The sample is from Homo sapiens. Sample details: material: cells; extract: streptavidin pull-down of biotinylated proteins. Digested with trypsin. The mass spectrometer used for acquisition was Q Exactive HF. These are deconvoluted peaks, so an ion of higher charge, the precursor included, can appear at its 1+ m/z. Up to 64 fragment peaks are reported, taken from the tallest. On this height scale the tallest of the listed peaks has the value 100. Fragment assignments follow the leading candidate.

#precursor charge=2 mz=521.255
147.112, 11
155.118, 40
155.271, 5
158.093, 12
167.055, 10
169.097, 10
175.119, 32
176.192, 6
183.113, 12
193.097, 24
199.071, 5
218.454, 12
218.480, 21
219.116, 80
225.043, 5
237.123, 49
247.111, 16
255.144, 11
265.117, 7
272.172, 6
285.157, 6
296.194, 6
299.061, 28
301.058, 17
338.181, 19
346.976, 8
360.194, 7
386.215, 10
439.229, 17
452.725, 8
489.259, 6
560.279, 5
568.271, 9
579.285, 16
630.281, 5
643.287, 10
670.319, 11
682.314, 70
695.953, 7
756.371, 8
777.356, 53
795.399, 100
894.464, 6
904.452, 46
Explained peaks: 175.119 (y1), 338.181 (y2), 439.229 (y3), 568.271 (y4), 682.314 (y5), 795.399 (y6), 894.464 (y7), 247.111 (b2), 360.194 (b3), 158.093 (y1-NH3), 183.113 (b2-CH4SO), 296.194 (b3-CH4SO), 219.116 (a2), 237.123 (internal TY-CO), 265.117 (internal TY)
Peptide call: M(ox)VLNETYR (99%)
Mods: oxidation on M1
Chemical formula: C44H72N12O15S
Backbone bonds with an ion: 7 of 7
Protein match: CCR4-NOT transcription complex subunit 1 (CNOT1, A5YKK6)
Protein positions: 1164-1171
Protein's organism: Homo sapiens
Residues whose order the peaks leave open: none